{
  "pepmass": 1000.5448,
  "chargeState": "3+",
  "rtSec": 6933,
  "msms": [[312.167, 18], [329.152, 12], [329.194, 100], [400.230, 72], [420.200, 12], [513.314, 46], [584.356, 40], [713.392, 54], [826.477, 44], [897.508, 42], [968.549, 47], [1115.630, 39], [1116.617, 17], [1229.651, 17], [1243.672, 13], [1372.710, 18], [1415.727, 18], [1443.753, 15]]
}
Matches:
1. LGSGGVMLPNHAPLIVAEQFAALEAIAPGR: 0.90
Modifications: none
Chemical formula: C135H219N37O38S
Matched intensity: 90%
Bonds covered: 12 of 29
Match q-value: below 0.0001
Precursor neutral mass: 2998.613 Da
Residues the ladder does not order: L1-V16, P28-R30
Explained peaks: [(329.194, "y3"), (400.230, "y4"), (513.314, "y5"), (584.356, "y6"), (713.392, "y7"), (826.477, "y8"), (897.508, "y9"), (968.549, "y10"), (1115.630, "y11"), (1243.672, "y12"), (1372.710, "y13"), (1443.753, "y14"), (312.167, "y3-NH3"), (420.200, "int PNHA")]

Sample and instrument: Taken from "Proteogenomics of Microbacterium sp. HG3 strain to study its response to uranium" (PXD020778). Species sampled: Microbacterium sp. Conditions of this sample: strain: HG3. Digestion of the proteins employed trypsin. Instrument of acquisition: Q Exactive HF.